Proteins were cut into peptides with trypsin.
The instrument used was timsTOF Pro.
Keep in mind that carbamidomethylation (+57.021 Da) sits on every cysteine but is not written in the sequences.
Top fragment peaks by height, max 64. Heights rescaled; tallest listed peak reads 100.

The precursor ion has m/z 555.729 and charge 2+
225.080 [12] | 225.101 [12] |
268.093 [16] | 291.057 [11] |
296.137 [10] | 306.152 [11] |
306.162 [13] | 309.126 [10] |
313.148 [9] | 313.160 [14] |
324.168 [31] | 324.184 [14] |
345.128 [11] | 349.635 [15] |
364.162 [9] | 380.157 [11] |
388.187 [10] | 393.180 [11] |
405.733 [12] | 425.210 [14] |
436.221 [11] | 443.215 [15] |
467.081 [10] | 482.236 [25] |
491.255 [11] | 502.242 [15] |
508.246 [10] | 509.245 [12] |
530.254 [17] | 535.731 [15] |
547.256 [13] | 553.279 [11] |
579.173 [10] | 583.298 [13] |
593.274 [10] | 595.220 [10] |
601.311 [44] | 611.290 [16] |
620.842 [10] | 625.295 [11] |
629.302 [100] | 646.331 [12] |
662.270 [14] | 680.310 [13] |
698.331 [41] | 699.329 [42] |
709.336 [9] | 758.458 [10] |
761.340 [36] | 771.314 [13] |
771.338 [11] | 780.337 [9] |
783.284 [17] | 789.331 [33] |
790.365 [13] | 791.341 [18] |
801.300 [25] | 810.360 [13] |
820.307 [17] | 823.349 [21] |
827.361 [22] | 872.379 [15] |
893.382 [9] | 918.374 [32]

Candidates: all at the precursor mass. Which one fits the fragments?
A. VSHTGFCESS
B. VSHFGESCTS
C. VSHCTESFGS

VSHTGFCESS (A). Matches (b and y ions) = 6 for A, 1 for B and 1 for C.

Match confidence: 98%
Explained peaks:
b3-H2O 306.152
b3 324.168
b4 425.210
b5 482.236
a6 601.311
b6-H2O 611.290
b6 629.302
a7 761.340
b7-H2O 771.314
b7 789.331
b8 918.374